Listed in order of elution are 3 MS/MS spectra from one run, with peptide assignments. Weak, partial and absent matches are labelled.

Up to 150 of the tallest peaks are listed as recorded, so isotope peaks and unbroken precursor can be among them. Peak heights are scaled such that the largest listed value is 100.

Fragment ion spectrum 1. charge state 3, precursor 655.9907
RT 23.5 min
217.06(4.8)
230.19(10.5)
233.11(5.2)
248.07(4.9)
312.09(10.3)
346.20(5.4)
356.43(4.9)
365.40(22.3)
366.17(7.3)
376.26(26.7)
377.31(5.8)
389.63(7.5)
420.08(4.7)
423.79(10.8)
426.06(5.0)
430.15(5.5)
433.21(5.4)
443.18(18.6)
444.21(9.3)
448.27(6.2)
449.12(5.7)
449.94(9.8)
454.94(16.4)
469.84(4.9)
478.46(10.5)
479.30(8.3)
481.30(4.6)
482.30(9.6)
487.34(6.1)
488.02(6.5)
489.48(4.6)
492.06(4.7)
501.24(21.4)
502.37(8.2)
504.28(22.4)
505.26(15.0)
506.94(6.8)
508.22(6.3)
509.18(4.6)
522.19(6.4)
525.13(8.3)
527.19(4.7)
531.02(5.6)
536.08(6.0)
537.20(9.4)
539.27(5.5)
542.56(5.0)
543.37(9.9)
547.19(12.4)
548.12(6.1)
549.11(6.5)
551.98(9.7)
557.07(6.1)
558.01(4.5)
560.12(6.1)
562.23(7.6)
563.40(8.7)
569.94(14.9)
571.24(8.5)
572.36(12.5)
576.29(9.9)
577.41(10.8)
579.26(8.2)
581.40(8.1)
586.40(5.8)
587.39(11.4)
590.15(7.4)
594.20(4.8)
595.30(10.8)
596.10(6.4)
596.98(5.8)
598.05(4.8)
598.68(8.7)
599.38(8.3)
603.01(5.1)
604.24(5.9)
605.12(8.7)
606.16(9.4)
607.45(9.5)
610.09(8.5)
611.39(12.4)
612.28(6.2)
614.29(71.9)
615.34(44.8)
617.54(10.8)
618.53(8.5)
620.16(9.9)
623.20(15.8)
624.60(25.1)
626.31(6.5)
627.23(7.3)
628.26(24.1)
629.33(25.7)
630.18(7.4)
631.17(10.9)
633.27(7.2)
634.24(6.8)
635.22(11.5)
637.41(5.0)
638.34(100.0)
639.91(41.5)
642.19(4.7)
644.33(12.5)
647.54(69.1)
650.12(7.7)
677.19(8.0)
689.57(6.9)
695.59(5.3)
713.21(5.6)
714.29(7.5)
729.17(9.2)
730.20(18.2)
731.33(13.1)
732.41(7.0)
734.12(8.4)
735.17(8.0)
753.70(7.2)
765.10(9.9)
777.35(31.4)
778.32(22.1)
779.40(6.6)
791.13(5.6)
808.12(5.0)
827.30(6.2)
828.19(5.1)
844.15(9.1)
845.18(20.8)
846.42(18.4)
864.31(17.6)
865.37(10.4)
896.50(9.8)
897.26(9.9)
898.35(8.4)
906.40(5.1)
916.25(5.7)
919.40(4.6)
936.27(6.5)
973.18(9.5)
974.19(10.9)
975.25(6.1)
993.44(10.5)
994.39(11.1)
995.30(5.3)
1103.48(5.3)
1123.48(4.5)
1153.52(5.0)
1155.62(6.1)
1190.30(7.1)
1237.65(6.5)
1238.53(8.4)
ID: [TMT6plex]-TVAIYSEQDTGQ[Deamidated]MHR (possible, 50%); [TMT6plex]-TVAIYSEQ[Deamidated]DTGQMHR (possible, 45%)
Observed mass: 1964.950 Da
Peak labels for the first candidate:
ion	m/z
y2	312.09
b2	430.15
y3	443.18
b3	501.24
b3 isotope	502.37
y10^2+	595.30
b4	614.29
y5	629.33
y5 isotope	630.18
y6	730.20
b5	777.35
y7	845.18
b6	864.31
b6 isotope	865.37
b14^2+	896.50
y8	973.18
b7	993.44

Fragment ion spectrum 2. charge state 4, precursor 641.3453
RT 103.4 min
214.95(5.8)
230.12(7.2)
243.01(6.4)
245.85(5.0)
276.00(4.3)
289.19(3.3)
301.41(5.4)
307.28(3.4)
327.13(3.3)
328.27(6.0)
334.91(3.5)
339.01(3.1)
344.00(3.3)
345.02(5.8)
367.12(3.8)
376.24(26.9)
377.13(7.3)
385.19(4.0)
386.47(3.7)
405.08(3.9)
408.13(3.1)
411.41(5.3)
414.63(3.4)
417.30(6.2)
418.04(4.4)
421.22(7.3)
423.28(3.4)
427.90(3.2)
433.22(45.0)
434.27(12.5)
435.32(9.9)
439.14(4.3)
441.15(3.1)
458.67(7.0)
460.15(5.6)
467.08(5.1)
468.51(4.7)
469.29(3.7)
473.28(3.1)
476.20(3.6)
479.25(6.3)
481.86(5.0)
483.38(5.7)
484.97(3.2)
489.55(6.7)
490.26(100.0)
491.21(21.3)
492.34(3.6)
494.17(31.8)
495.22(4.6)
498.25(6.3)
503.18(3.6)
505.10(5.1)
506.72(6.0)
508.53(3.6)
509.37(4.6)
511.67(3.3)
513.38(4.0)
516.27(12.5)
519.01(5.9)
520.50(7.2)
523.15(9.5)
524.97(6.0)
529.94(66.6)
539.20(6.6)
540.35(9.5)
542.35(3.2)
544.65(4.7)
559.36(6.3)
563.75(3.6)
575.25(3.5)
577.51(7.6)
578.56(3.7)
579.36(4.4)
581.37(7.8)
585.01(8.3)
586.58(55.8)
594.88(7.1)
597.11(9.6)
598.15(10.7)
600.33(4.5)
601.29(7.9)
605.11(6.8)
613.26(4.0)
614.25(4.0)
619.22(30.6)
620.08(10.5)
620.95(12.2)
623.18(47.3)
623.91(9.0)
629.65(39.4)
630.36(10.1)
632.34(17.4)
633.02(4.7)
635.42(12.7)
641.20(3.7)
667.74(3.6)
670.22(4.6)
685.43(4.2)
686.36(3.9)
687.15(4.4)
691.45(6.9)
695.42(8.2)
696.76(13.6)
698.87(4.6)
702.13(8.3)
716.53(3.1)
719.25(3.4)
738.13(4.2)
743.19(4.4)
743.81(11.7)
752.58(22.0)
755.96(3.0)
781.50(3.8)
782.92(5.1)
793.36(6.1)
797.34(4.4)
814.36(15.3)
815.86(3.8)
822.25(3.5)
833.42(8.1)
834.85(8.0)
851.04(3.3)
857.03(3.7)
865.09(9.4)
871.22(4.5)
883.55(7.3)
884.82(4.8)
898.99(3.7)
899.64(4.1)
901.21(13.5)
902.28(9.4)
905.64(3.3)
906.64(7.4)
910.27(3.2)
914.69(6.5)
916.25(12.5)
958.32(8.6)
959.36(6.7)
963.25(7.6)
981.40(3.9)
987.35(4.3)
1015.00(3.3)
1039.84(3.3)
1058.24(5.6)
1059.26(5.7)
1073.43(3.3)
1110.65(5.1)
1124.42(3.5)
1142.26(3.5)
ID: [TMT6plex]-EVDEVDAALSDLEITLEGGK[TMT6plex] at M+1 (confident, 99%)
Modifications: a TMT 6/10/11-plex tag on the N-terminus and a TMT 6/10/11-plex tag on K20
Intensity explained: 37%
Observed mass: 2561.352 Da (M+1 peak)
Residues whose order the peaks leave open: E1-D6, L9-S10, D11-I14, T15-L16
Peak labels:
ion	m/z
y1	376.24
y1 isotope	377.13
y2	433.22
y2 isotope	434.27
y3	490.26
y3 isotope	491.21
b7^2+	494.17
b8^2+	529.94
y4	619.22
y4 isotope	620.08
b10-H2O^2+	620.95
b10^2+	629.65
y12^2+	752.58
y14-H2O^2+	814.36
y6	833.42
b14^2+	865.09
b6	916.25
b7	987.35

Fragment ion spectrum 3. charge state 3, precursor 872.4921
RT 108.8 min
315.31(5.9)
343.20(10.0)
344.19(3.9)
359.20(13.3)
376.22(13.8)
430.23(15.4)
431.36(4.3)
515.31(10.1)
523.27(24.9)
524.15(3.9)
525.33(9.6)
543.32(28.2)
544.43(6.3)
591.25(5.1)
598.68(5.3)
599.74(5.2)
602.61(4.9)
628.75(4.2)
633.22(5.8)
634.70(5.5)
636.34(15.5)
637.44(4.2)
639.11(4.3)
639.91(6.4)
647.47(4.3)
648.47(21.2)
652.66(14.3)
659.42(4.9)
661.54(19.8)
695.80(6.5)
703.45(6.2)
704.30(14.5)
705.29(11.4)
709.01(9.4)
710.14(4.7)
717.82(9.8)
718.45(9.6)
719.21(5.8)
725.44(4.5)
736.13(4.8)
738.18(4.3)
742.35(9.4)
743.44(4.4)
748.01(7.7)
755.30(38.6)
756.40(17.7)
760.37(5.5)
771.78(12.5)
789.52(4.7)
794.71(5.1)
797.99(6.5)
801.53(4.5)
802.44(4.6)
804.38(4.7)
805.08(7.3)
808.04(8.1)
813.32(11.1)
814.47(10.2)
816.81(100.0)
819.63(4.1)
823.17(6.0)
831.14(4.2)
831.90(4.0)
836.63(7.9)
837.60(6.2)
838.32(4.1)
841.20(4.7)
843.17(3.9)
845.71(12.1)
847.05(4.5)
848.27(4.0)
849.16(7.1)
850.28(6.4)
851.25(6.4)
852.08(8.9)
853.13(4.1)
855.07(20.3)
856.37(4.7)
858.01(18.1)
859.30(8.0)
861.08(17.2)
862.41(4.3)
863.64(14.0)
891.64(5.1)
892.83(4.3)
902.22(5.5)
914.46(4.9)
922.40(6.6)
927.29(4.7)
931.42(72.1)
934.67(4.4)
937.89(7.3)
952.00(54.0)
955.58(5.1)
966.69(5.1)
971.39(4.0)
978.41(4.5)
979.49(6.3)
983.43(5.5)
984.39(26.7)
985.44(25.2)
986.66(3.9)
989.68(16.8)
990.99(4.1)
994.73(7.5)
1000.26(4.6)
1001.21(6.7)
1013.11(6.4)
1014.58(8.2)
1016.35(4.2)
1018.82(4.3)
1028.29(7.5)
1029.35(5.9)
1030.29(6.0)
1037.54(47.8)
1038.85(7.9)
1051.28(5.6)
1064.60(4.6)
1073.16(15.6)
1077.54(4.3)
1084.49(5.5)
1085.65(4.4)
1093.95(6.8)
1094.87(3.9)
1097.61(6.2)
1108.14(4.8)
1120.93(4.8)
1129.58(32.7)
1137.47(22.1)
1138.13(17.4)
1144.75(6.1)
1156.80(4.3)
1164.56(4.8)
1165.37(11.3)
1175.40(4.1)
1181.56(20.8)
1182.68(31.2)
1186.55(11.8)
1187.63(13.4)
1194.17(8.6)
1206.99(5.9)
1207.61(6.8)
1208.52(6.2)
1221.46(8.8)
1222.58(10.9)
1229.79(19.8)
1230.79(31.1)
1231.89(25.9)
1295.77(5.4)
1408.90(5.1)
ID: unidentified
Observed mass: 2614.454 Da

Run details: Origin (species): Homo sapiens. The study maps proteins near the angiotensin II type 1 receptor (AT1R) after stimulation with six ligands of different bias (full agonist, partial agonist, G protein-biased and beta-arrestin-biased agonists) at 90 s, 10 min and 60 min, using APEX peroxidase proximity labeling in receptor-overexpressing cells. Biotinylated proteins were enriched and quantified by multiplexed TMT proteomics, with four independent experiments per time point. Sample details: material: cells (streptavidin-enriched proximity-labeled proteins); genotype: doxycycline-inducible AT1R-APEX overexpression; extract: biotin-streptavidin enrichment; method: TMT multiplexed labeling, Orbitrap. Protease for the digest: trypsin. Fragmentation used: CID. Fragments were measured at unit resolution, so match them within 0.5 m/z.